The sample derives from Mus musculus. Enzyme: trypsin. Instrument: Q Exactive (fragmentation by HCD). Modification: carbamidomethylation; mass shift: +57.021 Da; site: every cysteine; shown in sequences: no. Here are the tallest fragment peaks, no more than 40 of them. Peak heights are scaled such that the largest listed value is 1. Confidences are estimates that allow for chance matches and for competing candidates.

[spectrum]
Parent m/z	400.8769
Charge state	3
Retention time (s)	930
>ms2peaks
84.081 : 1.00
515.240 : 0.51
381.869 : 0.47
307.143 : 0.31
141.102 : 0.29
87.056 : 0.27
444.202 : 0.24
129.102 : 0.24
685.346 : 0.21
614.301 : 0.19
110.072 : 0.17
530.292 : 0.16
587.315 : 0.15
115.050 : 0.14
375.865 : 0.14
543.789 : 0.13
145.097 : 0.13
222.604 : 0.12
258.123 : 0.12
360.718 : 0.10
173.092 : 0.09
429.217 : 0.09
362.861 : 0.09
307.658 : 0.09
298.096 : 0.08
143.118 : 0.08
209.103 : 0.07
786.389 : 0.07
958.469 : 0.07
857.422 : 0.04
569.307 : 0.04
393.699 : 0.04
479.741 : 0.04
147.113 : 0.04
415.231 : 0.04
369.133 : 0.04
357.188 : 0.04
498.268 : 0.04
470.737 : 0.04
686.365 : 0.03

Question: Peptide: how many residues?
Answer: It contains 10 residues.

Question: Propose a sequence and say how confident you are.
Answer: K[GG]TATAVAHCK
Conf.: 0.99
Runners-up: none close

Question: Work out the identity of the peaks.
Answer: 84.081 [imm K-NH3] | 110.072 [imm H] | 129.102 [y1-H2O] | 145.097 [internal-TA-CO] | 147.113 [y1] | 173.092 [internal-TA] | 209.103 [internal-AH] | 222.604 [y3^2] | 258.123 [y4^2] | 298.096 [internal-HC] | 307.143 [y2] | 307.658 [y5^2] | 369.133 [internal-AHC] | 393.699 [y7^2] | 415.231 [b3] | 429.217 [y8^2] | 444.202 [y3] | 470.737 [y9-H2O^2] | 479.741 [y9^2] | 498.268 [b4-H2O] | 515.240 [y4] | 569.307 [b5-H2O] | 587.315 [b5] | 614.301 [y5] | 685.346 [y6] | 786.389 [y7] | 857.422 [y8] | 958.469 [y9]

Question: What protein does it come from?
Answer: Small ribosomal subunit protein uS9 (Rps16, P14131), residues 17 to 26.

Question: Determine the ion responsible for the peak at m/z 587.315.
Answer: Peak at m/z 587.315, assigned b5: the first 5 residues (KTATA), charge 1+.

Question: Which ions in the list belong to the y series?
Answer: y1, y2, y3, y4, y5, y6, y7, y8 and y9.

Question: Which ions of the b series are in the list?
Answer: b3 and b5.